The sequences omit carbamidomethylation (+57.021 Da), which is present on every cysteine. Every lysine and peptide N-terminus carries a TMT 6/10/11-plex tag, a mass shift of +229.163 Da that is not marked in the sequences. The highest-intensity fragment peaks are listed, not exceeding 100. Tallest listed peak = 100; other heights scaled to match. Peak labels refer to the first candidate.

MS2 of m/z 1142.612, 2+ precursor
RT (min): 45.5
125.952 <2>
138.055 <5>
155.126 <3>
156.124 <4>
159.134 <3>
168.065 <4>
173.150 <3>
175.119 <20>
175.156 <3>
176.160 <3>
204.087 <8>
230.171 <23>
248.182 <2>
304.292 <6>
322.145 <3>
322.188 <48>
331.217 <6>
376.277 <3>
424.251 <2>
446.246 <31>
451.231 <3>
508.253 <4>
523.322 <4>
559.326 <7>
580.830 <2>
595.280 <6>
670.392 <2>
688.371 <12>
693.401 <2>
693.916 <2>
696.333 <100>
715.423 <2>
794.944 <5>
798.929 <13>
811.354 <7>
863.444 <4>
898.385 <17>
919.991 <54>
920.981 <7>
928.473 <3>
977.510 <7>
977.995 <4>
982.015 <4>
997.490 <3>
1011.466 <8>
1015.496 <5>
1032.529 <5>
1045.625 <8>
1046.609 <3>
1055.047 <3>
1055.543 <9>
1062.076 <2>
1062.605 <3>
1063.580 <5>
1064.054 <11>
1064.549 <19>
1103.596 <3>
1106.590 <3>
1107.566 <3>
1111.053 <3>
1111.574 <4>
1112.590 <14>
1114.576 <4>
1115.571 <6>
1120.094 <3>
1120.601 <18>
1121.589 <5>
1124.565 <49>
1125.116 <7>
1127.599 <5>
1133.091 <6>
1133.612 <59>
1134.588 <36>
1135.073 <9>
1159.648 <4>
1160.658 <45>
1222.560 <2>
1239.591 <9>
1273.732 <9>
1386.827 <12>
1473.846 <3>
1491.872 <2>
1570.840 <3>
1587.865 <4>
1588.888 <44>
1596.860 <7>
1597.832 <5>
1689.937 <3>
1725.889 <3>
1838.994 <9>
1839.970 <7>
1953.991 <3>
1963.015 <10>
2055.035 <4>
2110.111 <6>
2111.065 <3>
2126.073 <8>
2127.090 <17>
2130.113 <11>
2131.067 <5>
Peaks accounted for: y1 at 175.119 | tag ion at 230.171 | y2 at 322.188 | b1 at 331.217 | b2 at 446.246 | y3 at 451.231 | y4 at 508.253 | b3 at 559.326 | y5 at 595.280 | b4 at 688.371 | b8^2+ at 693.916 | y6 at 696.333 | DLEK internal at 715.423 | b10^2+ at 794.944 | y12^2+ at 798.929 | y7 at 811.354 | y13^2+ at 863.444 | y8 at 898.385 | y14^2+ at 919.991 | y15^2+ at 977.510 | b14^2+ at 982.015 | y9 at 1011.466 | b5 at 1045.625 | b15^2+ at 1055.543 | y10 at 1124.565 | prec-H2O^2+ at 1133.612 | b6 at 1160.658 | y11-NH3 at 1222.560 | y11 at 1239.591 | b7 at 1273.732 | b8 at 1386.827 | b9 at 1473.846 | b10 at 1588.888 | y12 at 1596.860 | b11 at 1689.937 | y13 at 1725.889 | y14 at 1838.994 | y15 at 1953.991 | b14 at 1963.015 | b15 at 2110.111
Rank 1: TDLEKDIISDTSGEFR
Est. probability: 0.99
PTMs: only the fixed ones; Chemical formula: C93[13C]8H164N22[15N]2O35; Monoisotopic mass: 2283.2000 Da; Backbone bonds with an ion: 15 of 15; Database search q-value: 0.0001; Source protein: Annexin A2 (Anxa2, Q07936); Neutral mass: 2283.209 Da; Residues whose order the peaks leave open: none

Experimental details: The sample comes from Rattus norvegicus. Adenohypophysis lysed in 8 M urea, reduced, alkylated, trypsin digested, TMT labelled, high-pH reverse-phase fractionated, IMAC phosphopeptide enrichment; EASY-nLC 1200 nanoLC coupled to Q Exactive HF-X, DDA, MaxQuant. Protein cleavage by trypsin. Fragmentation | HCD.